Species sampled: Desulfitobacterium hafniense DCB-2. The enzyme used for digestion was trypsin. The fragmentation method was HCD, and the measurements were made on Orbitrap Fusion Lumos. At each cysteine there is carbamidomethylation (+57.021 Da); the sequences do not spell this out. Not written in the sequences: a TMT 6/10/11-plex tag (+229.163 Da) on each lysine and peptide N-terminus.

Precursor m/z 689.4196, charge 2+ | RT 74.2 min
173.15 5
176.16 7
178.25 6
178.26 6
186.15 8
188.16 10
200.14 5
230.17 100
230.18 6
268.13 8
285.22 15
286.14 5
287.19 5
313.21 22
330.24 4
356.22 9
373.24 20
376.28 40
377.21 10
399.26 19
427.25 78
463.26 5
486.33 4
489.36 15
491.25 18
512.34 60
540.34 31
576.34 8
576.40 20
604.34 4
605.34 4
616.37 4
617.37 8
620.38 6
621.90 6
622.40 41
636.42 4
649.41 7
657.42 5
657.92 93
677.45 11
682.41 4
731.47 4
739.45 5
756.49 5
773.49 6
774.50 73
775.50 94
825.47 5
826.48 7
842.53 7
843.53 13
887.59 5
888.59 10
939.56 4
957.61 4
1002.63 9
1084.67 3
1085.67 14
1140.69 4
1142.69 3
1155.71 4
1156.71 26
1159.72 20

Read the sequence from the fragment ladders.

Precursor m/z 689.4196, charge 2+, neutral mass 1376.825 Da.

Series: y; read from: C-terminus; start: water plus a proton (19.018):
y1 376.28: +357.26 = K(+229.16)
y2 489.36: +113.08 = L/I
y3 576.40: +87.04 = S
y4 677.45: +101.05 = T
y5 774.50: +97.05 = P
y6 887.59: +113.09 = L/I
Going from the last y ion to the whole peptide (MH+): 490.24 = a gap that could be C(+57.02) + T, or M(+15.99) + N, after taking off the terminal +229.16

For the b series, read from the N-terminus and start from a proton (1.007):
b1 377.21: +376.20 = M(+15.99) with the terminal +229.16
b2 491.25: +114.04 = N
b3 604.34: +113.09 = L/I

Sequence matched: M(ox)NIPTSLK (theoretical mass 1376.810 Da). The ladders do not distinguish L from I.

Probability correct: 99%
Fragment matches: 376.28 y1+; 489.36 y2+; 576.40 y3+; 677.45 y4+; 774.50 y5+; 887.59 y6+; 377.21 b1+; 491.25 b2+; 604.34 b3+; 756.49 y5-H2O+; 427.25 b2-CH4SO+; 540.34 b3-CH4SO+; 825.47 b6-CH4SO+; 463.26 a2+; 576.34 a3+; 657.42 prec-CH4SO++; 230.17 intact tag